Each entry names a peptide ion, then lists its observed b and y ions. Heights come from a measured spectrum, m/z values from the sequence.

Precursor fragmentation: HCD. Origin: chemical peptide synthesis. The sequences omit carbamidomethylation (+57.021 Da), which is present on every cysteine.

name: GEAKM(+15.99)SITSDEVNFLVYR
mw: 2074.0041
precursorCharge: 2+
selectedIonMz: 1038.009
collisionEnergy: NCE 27
mz: [338.182,386.203,437.251,533.239,733.355,909.459,944.977,1241.616,1342.664,1542.780]
h: [50,25,25,25,50,50,75,50,100,25]
label: ["y2","b4","y3","b5","b7","y15(2+)","y16(2+)","y10","y11","y13"]

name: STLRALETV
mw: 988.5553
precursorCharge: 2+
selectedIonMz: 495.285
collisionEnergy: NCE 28
mz: [118.086,189.087,219.134,321.700,348.177,386.222,436.745,458.272,529.309,642.393,688.399,771.436,801.483,872.484]
h: [26,8,45,2,2,4,5,6,6,33,5,100,13,41]
label: ["y1","b2","y2","b6(2+)","y3","b7(2+)","b8(2+)","b4","b5","b6","y6","b7","y7","b8"]

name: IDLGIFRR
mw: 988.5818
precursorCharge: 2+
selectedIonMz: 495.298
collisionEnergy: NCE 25
mz: [175.119,229.118,381.243,399.224,438.756,648.394,815.477]
h: [4,3,100,2,4,2,4]
label: ["y1","b2","y6(2+)","b4","y7(2+)","y5","b7"]

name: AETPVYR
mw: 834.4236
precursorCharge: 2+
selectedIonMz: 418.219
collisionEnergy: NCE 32
mz: [175.119,201.087,267.655,302.135,318.179,338.182,437.251,534.303,635.351,764.394]
h: [16,53,46,9,5,22,36,100,50,3]
label: ["y1","b2","y4(2+)","b3","y5(2+)","y2","y3","y4","y5","y6"]